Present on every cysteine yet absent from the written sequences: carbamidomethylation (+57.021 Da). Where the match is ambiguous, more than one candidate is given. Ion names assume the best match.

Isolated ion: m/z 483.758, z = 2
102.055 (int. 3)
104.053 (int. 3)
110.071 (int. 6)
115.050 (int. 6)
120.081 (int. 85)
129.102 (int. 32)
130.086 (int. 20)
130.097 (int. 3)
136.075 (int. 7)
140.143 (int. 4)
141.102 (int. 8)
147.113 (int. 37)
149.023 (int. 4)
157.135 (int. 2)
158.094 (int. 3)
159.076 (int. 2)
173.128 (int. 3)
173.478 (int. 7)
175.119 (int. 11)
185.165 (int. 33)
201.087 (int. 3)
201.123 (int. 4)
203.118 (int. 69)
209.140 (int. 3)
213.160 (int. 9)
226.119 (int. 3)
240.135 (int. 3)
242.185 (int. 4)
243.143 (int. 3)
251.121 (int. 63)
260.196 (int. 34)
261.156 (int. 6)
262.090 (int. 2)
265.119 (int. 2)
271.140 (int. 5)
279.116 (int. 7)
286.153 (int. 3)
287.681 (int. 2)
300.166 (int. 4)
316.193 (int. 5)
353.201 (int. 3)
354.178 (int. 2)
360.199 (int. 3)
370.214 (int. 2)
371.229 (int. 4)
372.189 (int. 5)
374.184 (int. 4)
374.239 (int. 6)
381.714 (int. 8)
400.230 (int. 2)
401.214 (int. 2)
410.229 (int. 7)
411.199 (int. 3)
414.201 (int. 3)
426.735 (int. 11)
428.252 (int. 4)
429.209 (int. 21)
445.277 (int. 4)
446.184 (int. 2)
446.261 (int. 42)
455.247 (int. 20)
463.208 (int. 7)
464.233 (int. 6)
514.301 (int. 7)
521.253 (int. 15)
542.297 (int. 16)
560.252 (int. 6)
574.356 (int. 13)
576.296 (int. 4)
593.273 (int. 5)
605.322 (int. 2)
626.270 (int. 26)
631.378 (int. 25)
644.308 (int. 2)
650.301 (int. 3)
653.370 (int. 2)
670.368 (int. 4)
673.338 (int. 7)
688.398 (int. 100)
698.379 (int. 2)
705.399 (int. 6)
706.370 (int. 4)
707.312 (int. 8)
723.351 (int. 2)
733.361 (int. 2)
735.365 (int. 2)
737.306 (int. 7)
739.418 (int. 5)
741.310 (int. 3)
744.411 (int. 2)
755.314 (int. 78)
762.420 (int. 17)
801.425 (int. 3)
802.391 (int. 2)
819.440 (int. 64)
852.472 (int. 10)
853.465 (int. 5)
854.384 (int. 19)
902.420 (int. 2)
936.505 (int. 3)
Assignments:
- 147.11: y1
- 260.20: y2
- 446.26: y4
- 688.40: y5
- 819.44: y6
- 279.12: b2
- 521.25: b3
- 707.31: b5
- 129.10: y1-H2O
- 130.09: y1-NH3
- 242.19: y2-H2O
- 371.23: y3-H2O
- 428.25: y4-H2O
- 801.43: y6-H2O
- 401.21: y6-H2O^2+
- 802.39: b6-H2O
- 251.12: a2
- 300.17: int K(+114.04)G
- 374.18: int MK(+114.04)
- 411.20: int K(+114.04)GE-H2O
- 429.21: int K(+114.04)GE
- 542.30: int K(+114.04)GEI
- 560.25: int MK(+114.04)GE
- 102.06: imm E
- 104.05: imm M
- 120.08: imm F
Candidate sequences:
* FMK(+114.04)GEIK - almost certain
Bond coverage: 5 of 6; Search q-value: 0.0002; Order not shown by the fragments: G4-E5

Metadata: Sample from Mus musculus. Sample conditions: material: liver tissue; health: hepatocellular carcinoma. Digestion protease: trypsin. MS2 spectra: HCD, acquired on Orbitrap Fusion.